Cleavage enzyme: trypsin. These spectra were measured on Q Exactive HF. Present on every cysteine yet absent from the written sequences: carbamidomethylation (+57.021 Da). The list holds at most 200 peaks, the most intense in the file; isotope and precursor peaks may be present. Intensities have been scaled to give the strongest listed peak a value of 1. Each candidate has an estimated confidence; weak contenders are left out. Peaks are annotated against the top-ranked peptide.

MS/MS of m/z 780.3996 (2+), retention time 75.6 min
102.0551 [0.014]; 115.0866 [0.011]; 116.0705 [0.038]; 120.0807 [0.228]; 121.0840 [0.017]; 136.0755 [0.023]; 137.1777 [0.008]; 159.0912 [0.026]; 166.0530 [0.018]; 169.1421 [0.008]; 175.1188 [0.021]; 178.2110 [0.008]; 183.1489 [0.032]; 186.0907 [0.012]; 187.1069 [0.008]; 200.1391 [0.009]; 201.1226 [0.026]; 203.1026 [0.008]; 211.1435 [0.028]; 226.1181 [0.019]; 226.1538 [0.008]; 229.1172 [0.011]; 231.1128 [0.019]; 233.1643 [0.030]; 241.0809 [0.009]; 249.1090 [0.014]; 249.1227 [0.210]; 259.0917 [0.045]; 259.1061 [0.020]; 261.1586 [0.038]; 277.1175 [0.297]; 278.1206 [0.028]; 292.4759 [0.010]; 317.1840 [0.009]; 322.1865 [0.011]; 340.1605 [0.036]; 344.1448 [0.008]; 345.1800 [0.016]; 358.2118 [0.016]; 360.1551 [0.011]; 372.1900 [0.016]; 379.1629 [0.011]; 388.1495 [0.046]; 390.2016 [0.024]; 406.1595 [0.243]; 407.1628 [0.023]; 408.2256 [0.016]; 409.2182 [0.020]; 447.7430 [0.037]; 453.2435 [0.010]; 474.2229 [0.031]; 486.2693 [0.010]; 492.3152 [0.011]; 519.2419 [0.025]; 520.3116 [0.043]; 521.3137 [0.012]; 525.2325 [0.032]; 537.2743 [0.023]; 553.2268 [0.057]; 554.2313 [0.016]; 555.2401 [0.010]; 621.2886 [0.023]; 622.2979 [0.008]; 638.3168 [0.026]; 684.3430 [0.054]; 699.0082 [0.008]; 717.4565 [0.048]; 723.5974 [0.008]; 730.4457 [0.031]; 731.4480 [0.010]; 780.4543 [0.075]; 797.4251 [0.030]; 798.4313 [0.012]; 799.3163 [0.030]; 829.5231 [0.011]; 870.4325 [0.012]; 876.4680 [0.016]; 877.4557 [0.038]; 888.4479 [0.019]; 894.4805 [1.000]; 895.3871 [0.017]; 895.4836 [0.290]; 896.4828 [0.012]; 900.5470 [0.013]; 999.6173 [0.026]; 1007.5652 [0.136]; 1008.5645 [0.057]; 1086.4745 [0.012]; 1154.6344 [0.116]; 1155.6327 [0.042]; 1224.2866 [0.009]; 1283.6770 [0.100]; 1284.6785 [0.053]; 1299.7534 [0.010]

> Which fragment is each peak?
mz,ion
102.06,imm E
120.08,imm F
121.08,imm F isotope
175.12,y1
183.15,int(LP-CO)
211.14,int(LP)
233.16,int(FL-CO)
241.08,int(EE-H2O)
249.12,a2
259.09,int(EE)
259.11,b2-H2O
261.16,int(FL)
277.12,b2
278.12,b2 isotope
322.19,y2
358.21,int(FLP)
372.19,int(EFL-H2O)
388.15,b3-H2O
390.20,int(EFL)
406.16,b3
407.16,b3 isotope
409.22,y3
447.74,y7++
486.27,int(PIFQ)
519.24,int(EEFL)
525.23,a4
537.27,y4
553.23,b4
554.23,b4 isotope
555.24,b4 2nd isotope
684.34,y5
797.43,y6
798.43,y6 isotope
876.47,y7-H2O
877.46,y7-NH3
894.48,y7
895.48,y7 isotope
896.48,y7 2nd isotope
1007.57,y8
1008.56,y8 isotope
1154.63,y9
1155.63,y9 isotope
1283.68,y10
1284.68,y10 isotope

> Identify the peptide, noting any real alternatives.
{"FEEFLPIFQSFR": "very high"}

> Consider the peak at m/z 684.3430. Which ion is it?
The peak at m/z 684.3430 is the ion y5, which here means the last 5 residues (FQSFR), charge 1+.

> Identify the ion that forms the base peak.
The signal at m/z 894.4805 is annotated y7: the last 7 residues (PIFQSFR), charge 1+.

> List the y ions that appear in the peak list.
y1, y2, y3, y4, y5, y6, y7, y8, y9 and y10.

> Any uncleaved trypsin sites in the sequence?
No.